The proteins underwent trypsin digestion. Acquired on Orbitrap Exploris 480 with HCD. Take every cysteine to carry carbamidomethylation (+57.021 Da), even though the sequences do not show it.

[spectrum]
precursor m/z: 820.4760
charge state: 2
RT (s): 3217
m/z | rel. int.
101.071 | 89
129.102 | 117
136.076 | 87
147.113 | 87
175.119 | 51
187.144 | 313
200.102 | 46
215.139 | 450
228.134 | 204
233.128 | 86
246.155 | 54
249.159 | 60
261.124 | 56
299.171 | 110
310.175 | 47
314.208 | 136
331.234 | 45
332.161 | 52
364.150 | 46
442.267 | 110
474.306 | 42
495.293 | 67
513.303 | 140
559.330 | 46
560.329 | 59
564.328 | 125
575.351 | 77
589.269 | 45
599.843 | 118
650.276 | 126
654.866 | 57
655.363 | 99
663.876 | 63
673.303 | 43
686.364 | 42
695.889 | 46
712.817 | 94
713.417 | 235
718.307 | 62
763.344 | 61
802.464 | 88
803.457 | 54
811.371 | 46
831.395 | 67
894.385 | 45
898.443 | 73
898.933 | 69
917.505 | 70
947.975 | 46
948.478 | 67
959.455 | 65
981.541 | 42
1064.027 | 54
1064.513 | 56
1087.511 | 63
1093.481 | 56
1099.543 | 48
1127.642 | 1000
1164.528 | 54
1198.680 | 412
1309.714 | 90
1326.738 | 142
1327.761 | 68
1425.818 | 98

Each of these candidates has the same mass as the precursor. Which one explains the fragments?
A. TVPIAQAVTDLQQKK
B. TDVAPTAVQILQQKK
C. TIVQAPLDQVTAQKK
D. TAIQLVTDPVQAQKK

Candidate C, TIVQAPLDQVTAQKK.

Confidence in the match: 0.99
Ion assignments: 101.071 = Imm-Q; 129.102 = y1-H2O; 147.113 = y1; 187.144 = a2; 200.102 = int(QA); 215.139 = b2; 228.134 = int(VQ); 299.171 = int(VQA); 314.208 = b3; 442.267 = b4; 474.306 = y4; 495.293 = b5-H2O; 513.303 = b5; 564.328 = y10²⁺; 575.351 = y5; 599.843 = y11²⁺; 654.866 = y12-H2O²⁺; 655.363 = y12-NH3²⁺; 663.876 = y12²⁺; 917.505 = y8; 1127.642 = y10; 1198.680 = y11; 1309.714 = y12-NH3; 1326.738 = y12; 1425.818 = y13